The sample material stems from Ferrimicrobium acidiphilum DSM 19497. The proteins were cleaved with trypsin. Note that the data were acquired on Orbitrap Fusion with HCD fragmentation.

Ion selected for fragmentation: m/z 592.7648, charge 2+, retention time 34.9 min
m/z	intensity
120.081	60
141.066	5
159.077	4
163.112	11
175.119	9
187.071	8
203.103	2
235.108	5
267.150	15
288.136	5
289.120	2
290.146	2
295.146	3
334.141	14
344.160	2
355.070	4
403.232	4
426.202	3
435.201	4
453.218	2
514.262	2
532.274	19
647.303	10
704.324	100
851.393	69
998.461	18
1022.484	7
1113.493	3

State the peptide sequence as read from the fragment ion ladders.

With m/z 592.7648 and charge 2+, the precursor has a neutral mass of 1183.515 Da.

y ladder from the C-terminus, baseline water + proton = 19.018:
y1 175.119: +156.101 = R
y2 290.146: +115.027 = D
y3 403.232: +113.086 = L/I
y4 532.274: +129.042 = E
y5 647.303: +115.029 = D
y6 704.324: +57.021 = G
y7 851.393: +147.069 = F
y8 998.461: +147.068 = F
y9 1113.493: +115.032 = D
Intact peptide (MH+) less the final y ion: 71.03 = A

From a start of one proton (1.007), the b ions read from the N-terminal end:
b? 187.071: +186.064 = a gap (could be W, or A + D, or E + G, in either order)
b? 334.141: +147.070 = F

The matching sequence is ADFFGDELDR, which has a calculated mass of 1183.515 Da. The steps do not tell L from I, so the letters chosen there are not shown by the ladders.

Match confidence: 99%
What each peak is: 120.081 -> imm F | 159.077 -> a2 | 175.119 -> y1 | 187.071 -> b2 | 267.150 -> int FF-CO | 290.146 -> y2 | 295.146 -> int FF | 334.141 -> b3 | 403.232 -> y3 | 426.202 -> y7^2 | 514.262 -> y4-H2O | 532.274 -> y4 | 647.303 -> y5 | 704.324 -> y6 | 851.393 -> y7 | 998.461 -> y8 | 1113.493 -> y9